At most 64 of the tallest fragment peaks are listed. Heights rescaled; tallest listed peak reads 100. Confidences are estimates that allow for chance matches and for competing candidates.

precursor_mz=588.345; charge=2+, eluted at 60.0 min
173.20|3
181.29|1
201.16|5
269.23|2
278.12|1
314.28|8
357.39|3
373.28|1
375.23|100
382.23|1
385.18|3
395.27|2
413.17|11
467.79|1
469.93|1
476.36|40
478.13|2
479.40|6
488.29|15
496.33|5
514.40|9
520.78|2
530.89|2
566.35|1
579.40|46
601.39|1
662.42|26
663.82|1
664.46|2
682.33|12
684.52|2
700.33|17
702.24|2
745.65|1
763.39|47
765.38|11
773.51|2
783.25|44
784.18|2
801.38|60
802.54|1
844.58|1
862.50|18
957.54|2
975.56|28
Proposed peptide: TVLVTWTPPR[+6.0201] [firm]
Modified residues: a heavy SILAC label on R10 | Chemical formula: C49[13C]6H88N14O14 | Calculated monoisotopic mass: 1174.6806 Da | Explained intensity: 84% | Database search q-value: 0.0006 | Source protein: Fibronectin (Fn1, P11276) | Taxon: Mus musculus | Observed mass: 1174.675 Da | Order not fixed by the main ion series: T1-V2, P8-R10
Fragment annotation: y3+ = 375.23, y4+ = 476.36, y5+ = 662.42, y6+ = 763.39, y7+ = 862.50, y8+ = 975.56, y8++ = 488.29, b2+ = 201.16, b3+ = 314.28, b4+ = 413.17, b5+ = 514.40, b6+ = 700.33, b7+ = 801.38, y3-H2O+ = 357.39, y8-H2O+ = 957.54, y8-H2O++ = 479.40, b5-H2O+ = 496.33, b6-H2O+ = 682.33, a2+ = 173.20, a4+ = 385.18, prec-H2O++ = 579.40, b7+ 13C = 802.54

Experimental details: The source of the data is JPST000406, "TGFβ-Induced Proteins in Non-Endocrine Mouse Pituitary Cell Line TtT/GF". Material from Mus musculus was analysed. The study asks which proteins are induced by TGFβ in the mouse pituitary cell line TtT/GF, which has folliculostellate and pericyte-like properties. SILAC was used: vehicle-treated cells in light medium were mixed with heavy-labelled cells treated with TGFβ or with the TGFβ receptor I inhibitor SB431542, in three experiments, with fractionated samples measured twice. Experimental condition: strain: TtT/GF; material: cultured cells; silac mix: vehicle (light) and TGFβ (heavy); fraction: fraction 21. The proteins underwent trypsin digestion. The peptides were measured on LTQ Orbitrap. Low-resolution MS/MS; allow 0.5 m/z on fragment masses.